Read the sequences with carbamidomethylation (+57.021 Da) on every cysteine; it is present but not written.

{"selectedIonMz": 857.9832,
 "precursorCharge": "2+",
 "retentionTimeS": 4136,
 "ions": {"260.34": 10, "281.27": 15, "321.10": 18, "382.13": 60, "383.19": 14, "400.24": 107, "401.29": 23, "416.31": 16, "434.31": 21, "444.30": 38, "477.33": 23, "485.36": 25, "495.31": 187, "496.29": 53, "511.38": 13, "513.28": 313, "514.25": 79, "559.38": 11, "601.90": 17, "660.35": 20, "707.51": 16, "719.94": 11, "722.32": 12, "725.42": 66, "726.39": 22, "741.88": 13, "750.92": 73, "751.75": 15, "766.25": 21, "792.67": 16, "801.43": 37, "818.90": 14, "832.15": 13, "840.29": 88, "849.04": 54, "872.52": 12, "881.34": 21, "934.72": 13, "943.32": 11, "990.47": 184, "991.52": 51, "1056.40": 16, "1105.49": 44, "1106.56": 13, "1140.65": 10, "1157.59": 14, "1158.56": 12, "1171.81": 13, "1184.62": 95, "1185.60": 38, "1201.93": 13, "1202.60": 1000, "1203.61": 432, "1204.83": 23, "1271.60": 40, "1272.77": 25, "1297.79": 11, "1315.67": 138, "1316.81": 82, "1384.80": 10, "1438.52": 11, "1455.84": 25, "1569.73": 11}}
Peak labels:
- y4, 444.30
- y6, 660.35
- y10, 990.47
- y11, 1105.49
- y12, 1202.60
- y13, 1315.67
- y15 2+, 750.92
- y16 2+, 801.43
- b4, 400.24
- b5, 513.28
- b7, 725.42
- b13, 1271.60
- b15, 1455.84
- y12-H2O, 1184.62
- b4-H2O, 382.13
- b5-H2O, 495.31
- a5, 485.36
- precursor-H2O 2+, 849.04
- b4 13C, 401.29
- b5 13C, 514.25
- b7 13C, 726.39
- y10 13C, 991.52
- y11 13C, 1106.56
- y12 13C, 1203.61
- b13 13C, 1272.77
- y13 13C, 1316.81
Candidate: LTGKLPN[+0.9840]GTTATDLALK
How sure: high
Other possibilities: -
Modifications: deamidation on N7
Formula: C75H131N19O26
Mass error: +0.3 ppm
Share of listed intensity explained: 83%
Bonds covered: 9 of 16
Protein match: Aconitate hydratase (HNR31_003237, A0A7V9Z9G2)
Location: 256-272

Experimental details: The sample is from Thermaerobacillus caldiproteolyticus. Culture supernatant after 12 h at 55°C in casein medium; proteins precipitated with TCA/acetone, denatured in guanidine-HCl, reduced, alkylated, trypsin digested, ZipTip C18 desalted; LC-MS/MS on LTQ Orbitrap Elite. Sample details: strain: 1A02591; material: culture supernatant (secretome); medium: casein medium (0.3% casein, 0.2% yeast extract, artificial seawater, pH 7.5); time: 12 h growth at 55°C; extract: TCA/acetone precipitated proteins, trypsin digest; genome: JAEILW000000000. Proteolytic enzyme: trypsin. The instrument was LTQ Orbitrap Elite, and the fragmentation method was CID. Fragment m/z values are accurate only to about 0.5.